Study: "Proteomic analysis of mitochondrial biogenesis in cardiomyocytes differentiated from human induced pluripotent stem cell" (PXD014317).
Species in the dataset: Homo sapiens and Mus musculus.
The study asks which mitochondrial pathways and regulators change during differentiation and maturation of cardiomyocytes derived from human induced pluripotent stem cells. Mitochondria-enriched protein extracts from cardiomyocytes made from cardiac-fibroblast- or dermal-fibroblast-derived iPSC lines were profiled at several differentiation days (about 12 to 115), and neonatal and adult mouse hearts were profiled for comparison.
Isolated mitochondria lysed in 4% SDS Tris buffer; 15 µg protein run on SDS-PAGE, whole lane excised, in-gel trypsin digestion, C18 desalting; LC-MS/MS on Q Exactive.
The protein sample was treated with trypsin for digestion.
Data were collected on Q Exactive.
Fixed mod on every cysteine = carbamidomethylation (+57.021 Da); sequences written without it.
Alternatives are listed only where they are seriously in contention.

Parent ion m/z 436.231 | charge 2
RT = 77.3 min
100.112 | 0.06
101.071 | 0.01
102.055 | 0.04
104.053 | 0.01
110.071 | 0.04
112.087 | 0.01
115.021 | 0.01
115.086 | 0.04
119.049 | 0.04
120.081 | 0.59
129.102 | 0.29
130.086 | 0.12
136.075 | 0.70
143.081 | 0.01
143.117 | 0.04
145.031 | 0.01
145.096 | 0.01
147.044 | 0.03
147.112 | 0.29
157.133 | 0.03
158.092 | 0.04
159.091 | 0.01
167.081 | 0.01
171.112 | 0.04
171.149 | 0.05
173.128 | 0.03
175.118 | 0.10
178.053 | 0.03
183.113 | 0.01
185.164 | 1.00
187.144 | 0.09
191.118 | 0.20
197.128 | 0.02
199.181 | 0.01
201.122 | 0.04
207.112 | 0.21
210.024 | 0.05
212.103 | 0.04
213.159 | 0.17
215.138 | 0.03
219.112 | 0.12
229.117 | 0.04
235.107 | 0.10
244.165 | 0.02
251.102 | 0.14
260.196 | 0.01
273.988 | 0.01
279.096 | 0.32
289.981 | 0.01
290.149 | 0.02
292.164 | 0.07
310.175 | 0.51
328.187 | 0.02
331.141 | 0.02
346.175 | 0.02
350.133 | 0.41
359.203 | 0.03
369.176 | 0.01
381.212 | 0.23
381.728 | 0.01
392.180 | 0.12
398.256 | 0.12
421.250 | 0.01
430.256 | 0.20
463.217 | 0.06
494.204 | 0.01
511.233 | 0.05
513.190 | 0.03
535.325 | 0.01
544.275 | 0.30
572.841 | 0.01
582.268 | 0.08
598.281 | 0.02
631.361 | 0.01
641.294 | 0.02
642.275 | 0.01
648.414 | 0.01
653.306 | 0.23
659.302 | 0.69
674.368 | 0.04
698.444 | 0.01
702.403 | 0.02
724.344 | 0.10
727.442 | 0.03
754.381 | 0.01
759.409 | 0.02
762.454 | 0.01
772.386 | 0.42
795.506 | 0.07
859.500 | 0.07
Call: VLDYAYK (confidence 99%)
Mods: none; Formula: C42H62N8O12; Calculated monoisotopic mass: 870.4487 Da; Cleavages seen: 6 of 6; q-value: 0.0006; Precursor neutral mass: 870.447 Da
Annotated peaks:
185.16: a2
136.08: imm Y
659.30: y5
310.18: y2
772.39: y6
350.13: internal-DYA
279.10: internal-DY
544.28: y4
147.11: y1
129.10: y1-H2O
381.21: y3
207.11: internal-YA-CO
213.16: b2
251.10: internal-DY-CO
130.09: y1-NH3
392.18: internal-LDY
235.11: internal-YA
292.16: y2-H2O
463.22: internal-LDYA
229.12: internal-LD
201.12: internal-LD-CO
328.19: b3
641.29: y5-H2O
754.38: y6-H2O
642.28: y5-NH3